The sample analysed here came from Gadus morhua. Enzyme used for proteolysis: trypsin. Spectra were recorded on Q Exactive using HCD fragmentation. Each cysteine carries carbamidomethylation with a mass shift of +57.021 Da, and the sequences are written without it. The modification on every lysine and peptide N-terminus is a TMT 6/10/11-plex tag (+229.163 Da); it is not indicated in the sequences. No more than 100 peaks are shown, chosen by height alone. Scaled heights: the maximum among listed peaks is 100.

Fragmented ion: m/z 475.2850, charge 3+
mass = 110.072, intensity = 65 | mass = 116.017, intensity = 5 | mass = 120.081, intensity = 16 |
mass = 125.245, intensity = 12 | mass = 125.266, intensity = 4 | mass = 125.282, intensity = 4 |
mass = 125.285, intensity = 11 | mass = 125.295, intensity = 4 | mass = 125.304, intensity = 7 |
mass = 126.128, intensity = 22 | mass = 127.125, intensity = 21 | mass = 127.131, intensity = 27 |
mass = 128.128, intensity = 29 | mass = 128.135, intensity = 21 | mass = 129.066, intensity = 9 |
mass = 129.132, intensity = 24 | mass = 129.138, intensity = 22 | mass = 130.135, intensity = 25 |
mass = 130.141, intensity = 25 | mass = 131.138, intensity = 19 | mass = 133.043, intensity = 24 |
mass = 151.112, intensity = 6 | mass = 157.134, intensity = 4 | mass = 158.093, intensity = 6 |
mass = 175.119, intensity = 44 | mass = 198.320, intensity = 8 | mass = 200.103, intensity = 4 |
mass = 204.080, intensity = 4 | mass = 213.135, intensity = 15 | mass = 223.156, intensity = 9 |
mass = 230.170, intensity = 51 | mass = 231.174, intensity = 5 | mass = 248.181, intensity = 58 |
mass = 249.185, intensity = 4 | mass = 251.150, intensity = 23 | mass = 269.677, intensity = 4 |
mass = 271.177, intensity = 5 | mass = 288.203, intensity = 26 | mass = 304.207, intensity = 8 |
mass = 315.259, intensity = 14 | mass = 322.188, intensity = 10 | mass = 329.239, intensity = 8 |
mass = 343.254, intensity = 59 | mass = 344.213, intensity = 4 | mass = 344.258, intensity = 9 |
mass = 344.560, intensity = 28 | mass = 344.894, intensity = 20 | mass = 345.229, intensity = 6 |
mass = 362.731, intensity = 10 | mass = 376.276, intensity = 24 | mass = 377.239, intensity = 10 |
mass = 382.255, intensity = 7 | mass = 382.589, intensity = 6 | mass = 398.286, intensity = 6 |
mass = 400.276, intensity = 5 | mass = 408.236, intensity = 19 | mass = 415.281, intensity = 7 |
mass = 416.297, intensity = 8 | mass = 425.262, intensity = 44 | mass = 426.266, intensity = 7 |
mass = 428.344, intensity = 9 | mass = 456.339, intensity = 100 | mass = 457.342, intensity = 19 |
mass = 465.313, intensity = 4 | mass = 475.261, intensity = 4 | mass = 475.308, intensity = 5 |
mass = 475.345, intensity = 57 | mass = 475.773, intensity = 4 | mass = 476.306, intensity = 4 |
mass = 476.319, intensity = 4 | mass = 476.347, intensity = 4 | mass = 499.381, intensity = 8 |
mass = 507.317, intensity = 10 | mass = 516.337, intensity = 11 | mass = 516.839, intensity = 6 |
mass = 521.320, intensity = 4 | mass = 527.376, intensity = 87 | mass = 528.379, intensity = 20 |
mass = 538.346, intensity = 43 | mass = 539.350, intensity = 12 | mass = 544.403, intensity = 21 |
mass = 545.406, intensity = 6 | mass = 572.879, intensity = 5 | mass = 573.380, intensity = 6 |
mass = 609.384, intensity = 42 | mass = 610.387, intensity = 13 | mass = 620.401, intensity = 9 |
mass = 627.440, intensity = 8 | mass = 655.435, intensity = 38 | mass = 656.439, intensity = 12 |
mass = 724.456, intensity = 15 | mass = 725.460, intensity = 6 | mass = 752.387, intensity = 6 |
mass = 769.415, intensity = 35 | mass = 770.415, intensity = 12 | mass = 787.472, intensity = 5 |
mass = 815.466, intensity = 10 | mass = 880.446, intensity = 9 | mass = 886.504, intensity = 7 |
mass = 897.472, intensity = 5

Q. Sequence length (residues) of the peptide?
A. It has 10 residues.

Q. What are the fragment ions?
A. imm. H (110.072), reporter (126.128), reporter (127.125), reporter (127.131), reporter (128.128), reporter (128.135), reporter (129.132), reporter (129.138), reporter (130.135), reporter (130.141), reporter (131.138), imm. C(cam) (133.043), y1-NH3 (158.093), y1 (175.119), int AQ (200.103), y3^2 (213.135), int LH-CO (223.156), whole tag (230.170), whole tag 13C (231.174), int LH (251.150), y4^2 (269.677), y2-NH3 (271.177), y2 (288.203), a1 (315.259), int ALH (322.188), b1 (343.254), b1 13C (344.258), y3-NH3 (408.236), y3 (425.262), y3 13C (426.266), a2 (428.344), b2 (456.339), b2 13C (457.342), a3 (499.381), y4-NH3 (521.320), b3 (527.376), b3 13C (528.379), y4 (538.346), y4 13C (539.350), y5 (609.384), y5 13C (610.387), a4 (627.440), b4 (655.435), b4 13C (656.439), y6-NH3 (752.387), y6 (769.415), y6 13C (770.415), a5 (787.472), b5 (815.466), y7-NH3 (880.446), b6 (886.504), y7 (897.472)

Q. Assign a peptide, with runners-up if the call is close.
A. LLAQCALHLR
Estimated probability: 99%
Alternatives: nothing close

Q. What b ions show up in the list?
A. b1, b2, b3, b4, b5 and b6.

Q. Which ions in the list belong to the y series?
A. y1, y2, y3, y4, y5, y6 and y7.

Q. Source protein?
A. RNA helicase (DHX58, A0A8C5FRB5), residues 280 to 289 (not unique: other genes encoding it, 1).